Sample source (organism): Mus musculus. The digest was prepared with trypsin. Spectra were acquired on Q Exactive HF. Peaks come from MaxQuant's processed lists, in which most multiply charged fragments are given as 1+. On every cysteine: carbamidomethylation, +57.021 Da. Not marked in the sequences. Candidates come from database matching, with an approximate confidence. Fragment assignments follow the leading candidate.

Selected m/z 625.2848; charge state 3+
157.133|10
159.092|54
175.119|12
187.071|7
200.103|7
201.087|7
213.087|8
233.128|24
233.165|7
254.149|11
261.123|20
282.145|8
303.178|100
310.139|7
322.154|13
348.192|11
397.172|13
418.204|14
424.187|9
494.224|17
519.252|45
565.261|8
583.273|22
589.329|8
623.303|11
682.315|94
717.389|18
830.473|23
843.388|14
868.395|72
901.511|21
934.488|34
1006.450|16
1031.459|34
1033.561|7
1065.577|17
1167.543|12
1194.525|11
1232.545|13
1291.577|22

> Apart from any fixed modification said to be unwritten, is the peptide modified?
None to report.

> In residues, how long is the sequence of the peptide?
Number of residues: 15.

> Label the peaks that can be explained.
175.119 -> y_1, 303.178 -> y_2, 418.204 -> y_3, 519.252 -> y_4, 682.315 -> y_5, 868.395 -> y_6, 1031.459 -> y_7, 1194.525 -> y_8, 1291.577 -> y_9, 187.071 -> b_2, 583.273 -> b_6, 843.388 -> b_8, 1006.450 -> b_9, 282.145 -> b_3-H2O, 397.172 -> b_4-H2O, 494.224 -> b_5-H2O, 565.261 -> b_6-H2O, 213.087 -> int DP, 233.128 -> int PY-CO, 261.123 -> int PY, 424.187 -> int PYY, 159.092 -> immonium W

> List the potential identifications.
EGIDPAPYYWYTDQR
Match confidence: very strong

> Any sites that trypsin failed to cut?
None present.

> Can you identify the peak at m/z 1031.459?
Peak m/z 1031.459 -> y_7: the last 7 residues (YWYTDQR), charge 1+.